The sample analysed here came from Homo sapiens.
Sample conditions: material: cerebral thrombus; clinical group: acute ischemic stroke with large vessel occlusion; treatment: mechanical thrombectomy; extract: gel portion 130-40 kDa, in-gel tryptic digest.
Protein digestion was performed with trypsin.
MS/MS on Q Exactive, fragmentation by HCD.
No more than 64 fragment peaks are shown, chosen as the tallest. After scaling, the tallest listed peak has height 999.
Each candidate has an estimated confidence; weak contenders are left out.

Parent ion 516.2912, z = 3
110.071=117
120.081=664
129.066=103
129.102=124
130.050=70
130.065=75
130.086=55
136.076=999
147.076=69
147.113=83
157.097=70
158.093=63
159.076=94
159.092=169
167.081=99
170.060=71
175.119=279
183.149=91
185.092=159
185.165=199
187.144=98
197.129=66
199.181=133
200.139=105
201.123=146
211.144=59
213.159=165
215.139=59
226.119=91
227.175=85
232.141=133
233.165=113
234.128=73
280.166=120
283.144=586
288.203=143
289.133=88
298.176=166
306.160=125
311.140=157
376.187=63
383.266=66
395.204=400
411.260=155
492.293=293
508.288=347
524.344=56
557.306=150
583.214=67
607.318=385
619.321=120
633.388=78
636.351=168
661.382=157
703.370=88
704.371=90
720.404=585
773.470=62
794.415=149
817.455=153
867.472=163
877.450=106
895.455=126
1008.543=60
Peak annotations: 175.12 = y(1); 232.14 = y(2); 395.20 = y(3); 508.29 = y(4); 636.35 = y(5); 794.42 = y(7); 895.46 = y(8); 1008.54 = y(9); 661.38 = y(12)^2+; 129.07 = b(2); 226.12 = b(3); 158.09 = y(1)-NH3; 619.32 = y(5)-NH3; 877.45 = y(8)-H2O; 280.17 = internal-PSL-H2O; 298.18 = internal-PSL; 411.26 = internal-PSLL; 524.34 = internal-PSLLL; 136.08 = Y immonium
Peptide matches: {"GAPSLLLTGTQLYGR": "99%"}
Modifications: none
Chemical formula: C69H115N19O21
Calculated mass: 1545.8515 Da
Error: +0.2 ppm
Share of listed intensity explained: 36%
Backbone bonds with an ion: 10 of 14
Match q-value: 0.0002
Neutral mass: 1545.852 Da
Termini: one end was not made by the enzyme
Order not shown by the fragments: G1-A2, S4-L6, G9-T10